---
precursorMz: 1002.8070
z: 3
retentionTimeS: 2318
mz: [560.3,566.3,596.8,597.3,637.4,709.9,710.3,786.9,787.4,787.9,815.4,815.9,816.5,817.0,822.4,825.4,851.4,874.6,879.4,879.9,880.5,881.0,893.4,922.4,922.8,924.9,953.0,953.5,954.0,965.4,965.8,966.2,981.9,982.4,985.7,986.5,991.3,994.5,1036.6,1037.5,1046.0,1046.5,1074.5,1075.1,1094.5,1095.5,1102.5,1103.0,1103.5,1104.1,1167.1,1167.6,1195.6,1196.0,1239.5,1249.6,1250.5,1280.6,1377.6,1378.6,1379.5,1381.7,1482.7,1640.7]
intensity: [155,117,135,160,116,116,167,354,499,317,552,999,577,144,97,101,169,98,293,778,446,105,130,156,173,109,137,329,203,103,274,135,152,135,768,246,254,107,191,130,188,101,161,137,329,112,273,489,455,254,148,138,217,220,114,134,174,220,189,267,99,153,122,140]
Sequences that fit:
1. (+42.01)-AESGGSSGGAGGGGAFGAGPGPERPNSTADK(+304.21) [highly likely]
Modifications: acetylation on the N-terminus and a TMTpro tag on K31
Molecular formula: C117[13C]7H193N37[15N]2O48
Explained intensity: 34%
Cleavages seen: 14 of 30
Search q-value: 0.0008
Taxon: Homo sapiens
Measured neutral mass: 3005.399 Da
Peak labels: y2 +DK(+304.21) (566.3) | y3 +A (637.4) | y5 +ST (825.4) | y7 +PN (1036.6) | y8++ +R (596.8) | y12++ (787.4) | y13++ +G (815.4) | y15++ +GA (879.9) | y16++ +F (953.0) | y19++ +GGA (1046.0) | y21++ +GG (1103.0) | y24++ +GGA (1195.6) | y28+++ (893.4) | y30+++ +ES (965.4) | b16 (1249.6) | b18 +GA (1377.6) | b24++ (985.7) | y29+++ or y6-NH3 (922.4) | y7 13C (1037.5)

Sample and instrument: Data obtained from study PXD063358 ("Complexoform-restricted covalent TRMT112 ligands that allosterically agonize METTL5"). Material from Homo sapiens was analysed. Ramos cells treated with competitors (50 µM, 3 h) then alkyne probes (10 µM, 1 h); lysate click-conjugated to biotin-azide, streptavidin-enriched, on-bead trypsin digest, TMT labelled, fractionated; C18 nanoLC, Orbitrap MS3-based TMT quantification. Conditions of this sample: strain: Ramos; material: cells; extract: streptavidin enrichment of probe-labelled proteins (protein-directed ABPP); method: TMT multiplex, MS3, Orbitrap; multiplexed conditions: DMSO or competitors FWG-1A, FWG-1B, FWG-2A, FWG-2B (50 µM, 3 h) followed by alkyne probes FWG-3A, FWG-3B, FWG-4A, FWG-4B (10 µM, 1 h); fraction: 04. Proteins were cut into peptides with trypsin. The peptide ions were fragmented by CID. Expect fragment mass errors of up to 0.5 m/z.